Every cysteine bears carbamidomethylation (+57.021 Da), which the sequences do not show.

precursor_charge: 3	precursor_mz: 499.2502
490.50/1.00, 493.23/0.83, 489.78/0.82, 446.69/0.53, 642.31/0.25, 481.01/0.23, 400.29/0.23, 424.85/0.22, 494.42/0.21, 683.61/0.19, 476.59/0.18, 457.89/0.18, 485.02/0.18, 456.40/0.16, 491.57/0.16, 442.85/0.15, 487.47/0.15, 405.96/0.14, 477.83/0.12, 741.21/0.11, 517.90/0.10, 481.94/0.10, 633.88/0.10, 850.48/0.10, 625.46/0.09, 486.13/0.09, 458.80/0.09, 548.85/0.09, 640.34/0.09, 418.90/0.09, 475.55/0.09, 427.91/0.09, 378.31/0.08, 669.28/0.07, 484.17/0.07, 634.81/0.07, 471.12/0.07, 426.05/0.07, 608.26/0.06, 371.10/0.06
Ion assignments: y_4 (400.29), y_7 (642.31), y_8 2+ (378.31), y_12 2+ (625.46), b_5 (640.34), b_6 (741.21), b_7 2+ (427.91), b_8 2+ (456.40), b_10 2+ (548.85), b_7-H2O 2+ (418.90), p-H2O 3+ (493.23)
Candidates, best first:
- VFFDMTIGGQPAGR (very likely)
Monoisotopic mass: 1494.7289 Da; Mass error: -0.1 ppm; Backbone bonds with an ion: 6 of 13; Stretches of unproven order: V1-F2, F3-M5, G9-Q10, P11-R14

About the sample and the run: Gel-free/label-free proteomics of soybean root including hypocotyl; protein extraction, tryptic digestion, nanoLC-MS/MS on an LTQ Orbitrap. Conditions of this sample: organism: Glycine max. The proteins were cleaved with trypsin. Note that the instrument was LTQ Orbitrap. Fragments were measured at unit resolution, so match them within 0.5 m/z.